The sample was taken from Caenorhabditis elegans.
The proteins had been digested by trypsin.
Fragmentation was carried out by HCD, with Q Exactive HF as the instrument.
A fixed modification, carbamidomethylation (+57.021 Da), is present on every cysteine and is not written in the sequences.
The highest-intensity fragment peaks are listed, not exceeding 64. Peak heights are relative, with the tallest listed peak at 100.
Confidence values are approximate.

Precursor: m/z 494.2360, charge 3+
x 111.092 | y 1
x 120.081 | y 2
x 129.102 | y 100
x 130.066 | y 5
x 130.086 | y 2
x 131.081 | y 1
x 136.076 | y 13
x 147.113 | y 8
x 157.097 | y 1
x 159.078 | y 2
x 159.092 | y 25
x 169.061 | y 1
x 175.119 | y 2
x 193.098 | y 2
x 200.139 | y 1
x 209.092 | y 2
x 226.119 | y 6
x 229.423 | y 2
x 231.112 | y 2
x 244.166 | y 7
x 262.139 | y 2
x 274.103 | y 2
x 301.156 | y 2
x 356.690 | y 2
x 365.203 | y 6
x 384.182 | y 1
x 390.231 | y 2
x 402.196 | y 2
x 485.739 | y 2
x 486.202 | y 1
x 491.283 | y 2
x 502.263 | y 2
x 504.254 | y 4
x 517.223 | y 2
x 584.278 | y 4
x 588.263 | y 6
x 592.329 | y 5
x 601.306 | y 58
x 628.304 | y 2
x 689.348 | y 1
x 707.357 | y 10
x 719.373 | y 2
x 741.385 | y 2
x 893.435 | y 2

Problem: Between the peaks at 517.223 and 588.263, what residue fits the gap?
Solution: The gap is 71.040, which matches alanine (A), residue mass 71.037.

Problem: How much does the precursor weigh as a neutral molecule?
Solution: 1479.686 Da = 3 × (m/z − 1.00728).

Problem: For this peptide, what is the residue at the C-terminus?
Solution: Lysine (K).

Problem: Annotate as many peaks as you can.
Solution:
147.113 → y1+ +K
262.139 → y2+ +D
390.231 → y3+ +K
491.283 → y4+ +T
592.329 → y5+ +T
707.357 → y6+ +D
893.435 → y7+ +W
402.196 → b4+
517.223 → b5+ +D
588.263 → b6+ +A
129.102 → y1-H2O+
130.086 → y1-NH3+
689.348 → y6-H2O+
226.119 → b2-H2O+
384.182 → b4-H2O+
274.103 → internal ASD
159.092 → imm(W)

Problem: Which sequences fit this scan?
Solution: DKASDAWDTTKDK (secure)